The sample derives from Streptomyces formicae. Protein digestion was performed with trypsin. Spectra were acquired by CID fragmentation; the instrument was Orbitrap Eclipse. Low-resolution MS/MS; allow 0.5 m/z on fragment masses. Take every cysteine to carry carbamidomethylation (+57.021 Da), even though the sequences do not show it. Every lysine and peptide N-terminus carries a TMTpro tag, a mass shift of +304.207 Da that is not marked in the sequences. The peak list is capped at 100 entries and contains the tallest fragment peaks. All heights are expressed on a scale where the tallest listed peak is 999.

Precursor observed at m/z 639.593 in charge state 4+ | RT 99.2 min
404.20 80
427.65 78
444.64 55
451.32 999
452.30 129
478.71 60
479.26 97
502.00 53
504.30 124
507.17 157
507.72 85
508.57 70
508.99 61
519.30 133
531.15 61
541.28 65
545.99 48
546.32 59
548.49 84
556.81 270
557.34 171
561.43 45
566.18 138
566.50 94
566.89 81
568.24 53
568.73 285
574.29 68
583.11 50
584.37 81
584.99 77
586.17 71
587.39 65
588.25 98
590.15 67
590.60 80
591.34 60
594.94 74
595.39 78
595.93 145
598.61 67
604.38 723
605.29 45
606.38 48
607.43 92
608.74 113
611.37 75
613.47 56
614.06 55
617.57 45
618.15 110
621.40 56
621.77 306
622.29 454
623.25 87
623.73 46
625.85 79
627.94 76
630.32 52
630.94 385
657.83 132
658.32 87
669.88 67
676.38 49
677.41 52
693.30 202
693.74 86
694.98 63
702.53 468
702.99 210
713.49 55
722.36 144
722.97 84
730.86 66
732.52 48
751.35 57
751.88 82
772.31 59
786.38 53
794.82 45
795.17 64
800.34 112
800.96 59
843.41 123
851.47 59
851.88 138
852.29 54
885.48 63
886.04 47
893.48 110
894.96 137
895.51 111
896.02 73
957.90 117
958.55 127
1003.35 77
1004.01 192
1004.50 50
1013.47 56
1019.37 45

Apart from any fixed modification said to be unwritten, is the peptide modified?
No, none to report.

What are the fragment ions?
451.32 (y1); 607.43 (y3); 584.37 (y8++); 657.83 (y9++); 722.36 (y10++); 800.34 (y12++); 566.18 (b2); 786.38 (b4); 843.41 (b5); 1013.47 (b7); 621.77 (b9++); 894.96 (b14++); 595.39 (a3)

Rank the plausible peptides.
1. FNGYGLGVEFAELSCGVK: 0.99